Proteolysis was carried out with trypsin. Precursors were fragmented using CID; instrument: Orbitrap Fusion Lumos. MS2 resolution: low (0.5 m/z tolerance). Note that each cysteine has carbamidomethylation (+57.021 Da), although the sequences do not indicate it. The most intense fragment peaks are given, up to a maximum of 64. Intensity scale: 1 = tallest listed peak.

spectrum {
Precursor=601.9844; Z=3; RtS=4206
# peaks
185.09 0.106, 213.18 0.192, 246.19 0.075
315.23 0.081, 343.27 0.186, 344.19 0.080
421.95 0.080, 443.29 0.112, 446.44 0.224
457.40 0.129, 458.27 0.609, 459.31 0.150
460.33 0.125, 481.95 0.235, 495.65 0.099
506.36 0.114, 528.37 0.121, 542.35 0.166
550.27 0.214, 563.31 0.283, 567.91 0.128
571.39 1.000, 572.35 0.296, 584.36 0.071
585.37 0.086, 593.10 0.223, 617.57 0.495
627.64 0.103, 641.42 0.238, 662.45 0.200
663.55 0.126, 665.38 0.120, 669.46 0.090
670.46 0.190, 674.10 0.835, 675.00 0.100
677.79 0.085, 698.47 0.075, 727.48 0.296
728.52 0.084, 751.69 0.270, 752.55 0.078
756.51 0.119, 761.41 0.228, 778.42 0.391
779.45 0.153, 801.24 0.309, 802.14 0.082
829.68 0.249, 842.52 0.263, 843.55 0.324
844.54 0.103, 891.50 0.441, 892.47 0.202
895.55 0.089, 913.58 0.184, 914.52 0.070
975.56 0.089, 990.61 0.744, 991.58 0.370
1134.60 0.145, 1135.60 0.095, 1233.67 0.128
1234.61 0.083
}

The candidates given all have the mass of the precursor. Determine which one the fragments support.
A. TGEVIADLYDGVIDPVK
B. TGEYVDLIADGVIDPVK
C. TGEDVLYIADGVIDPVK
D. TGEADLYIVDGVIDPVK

Answer: B (TGEYVDLIADGVIDPVK).

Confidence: almost certain, 99%
Labelled peaks: 246.19 y2 | 343.27 y3 | 421.95 y8²⁺ | 446.44 b8²⁺ | 457.40 y9²⁺ | 458.27 y4 | 459.31 y4 isotope | 481.95 b9²⁺ | 550.27 b5 | 567.91 b11²⁺ | 571.39 y5 | 572.35 y5 isotope | 617.57 b12²⁺ | 665.38 b6 | 670.46 y6 | 674.10 b13²⁺ | 727.48 y7 | 728.52 y7 isotope | 778.42 b7 | 779.45 b7 isotope | 829.68 b16²⁺ | 842.52 y8 | 891.50 b8 | 892.47 b8 isotope | 895.55 y9-H2O | 913.58 y9 | 914.52 y9 isotope | 1134.60 b11 | 1135.60 b11 isotope | 1233.67 b12 | 1234.61 b12 isotope